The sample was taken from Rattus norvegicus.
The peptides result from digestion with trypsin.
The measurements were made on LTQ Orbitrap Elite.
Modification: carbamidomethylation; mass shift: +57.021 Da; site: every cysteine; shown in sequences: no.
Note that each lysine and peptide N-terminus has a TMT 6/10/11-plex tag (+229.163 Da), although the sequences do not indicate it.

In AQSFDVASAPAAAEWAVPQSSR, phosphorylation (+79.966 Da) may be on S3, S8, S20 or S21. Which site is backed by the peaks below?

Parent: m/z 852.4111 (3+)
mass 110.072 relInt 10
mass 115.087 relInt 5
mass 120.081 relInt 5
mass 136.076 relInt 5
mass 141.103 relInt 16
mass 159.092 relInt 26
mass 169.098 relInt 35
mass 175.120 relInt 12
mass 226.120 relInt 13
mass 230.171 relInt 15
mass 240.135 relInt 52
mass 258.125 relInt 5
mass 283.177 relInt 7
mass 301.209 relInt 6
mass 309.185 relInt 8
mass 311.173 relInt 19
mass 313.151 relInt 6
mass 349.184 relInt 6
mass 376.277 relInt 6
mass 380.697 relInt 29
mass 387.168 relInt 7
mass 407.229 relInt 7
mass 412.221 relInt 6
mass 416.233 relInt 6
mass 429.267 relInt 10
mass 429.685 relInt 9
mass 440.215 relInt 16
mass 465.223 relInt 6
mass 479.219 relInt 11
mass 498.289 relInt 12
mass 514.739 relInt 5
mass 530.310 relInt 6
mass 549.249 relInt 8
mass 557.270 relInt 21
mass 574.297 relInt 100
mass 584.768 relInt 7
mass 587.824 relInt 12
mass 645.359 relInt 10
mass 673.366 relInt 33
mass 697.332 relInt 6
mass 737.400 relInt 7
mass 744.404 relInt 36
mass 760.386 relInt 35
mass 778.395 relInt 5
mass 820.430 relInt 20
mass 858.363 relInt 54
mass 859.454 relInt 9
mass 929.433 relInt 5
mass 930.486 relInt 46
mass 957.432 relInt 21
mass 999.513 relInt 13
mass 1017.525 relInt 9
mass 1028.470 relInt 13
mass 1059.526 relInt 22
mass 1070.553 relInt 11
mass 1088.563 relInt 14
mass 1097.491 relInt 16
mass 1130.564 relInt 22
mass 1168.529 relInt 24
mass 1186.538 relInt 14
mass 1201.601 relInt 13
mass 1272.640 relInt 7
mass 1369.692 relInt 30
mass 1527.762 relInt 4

The answer is S3, corresponding to AQS[Phospho]FDVASAPAAAEWAVPQSSR. Modification at S3 explains b5+ at 858.363, b6+ at 957.432 and b7+ at 1028.470; modification at S8 does not. A modification at S3 accounts for y5+ at 574.297, y7+ at 744.404 and b5+ at 858.363, whereas one at S20 does not. S3 accounts for y5+ at 574.297, y7+ at 744.404 and b5+ at 858.363, which S21 cannot do.

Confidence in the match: confident, 99%
Annotated peaks:
m/z 175.12: y1+
m/z 349.18: y3+
m/z 574.30: y5+
m/z 673.37: y6+
m/z 744.40: y7+
m/z 930.49: y8+
m/z 1059.53: y9+
m/z 1130.56: y10+
m/z 1201.60: y11+
m/z 1272.64: y12+
m/z 1369.69: y13+
m/z 1527.76: y15+
m/z 301.21: b1+
m/z 429.27: b2+
m/z 858.36: b5+
m/z 957.43: b6+
m/z 1028.47: b7+
m/z 1186.54: b9+
m/z 557.27: y5-NH3+
m/z 498.29: b3-H3PO4+
m/z 645.36: b4-H3PO4+
m/z 760.39: b5-H3PO4+
m/z 859.45: b6-H3PO4+
m/z 1017.53: b8-H3PO4+
m/z 1097.49: b8-H2O+
m/z 1088.56: b9-H3PO4+
m/z 1168.53: b9-H2O+
m/z 929.43: a6+
m/z 141.10: AP-CO internal
m/z 169.10: AP internal
m/z 226.12: PQ internal
m/z 240.14: APA internal
m/z 258.13: WA internal
m/z 311.17: APAA internal
m/z 313.15: PQS internal
m/z 387.17: AEW internal
m/z 412.22: VPQS internal
m/z 440.22: PAAAE internal
m/z 120.08: imm F
m/z 159.09: imm W
m/z 230.17: cleaved tag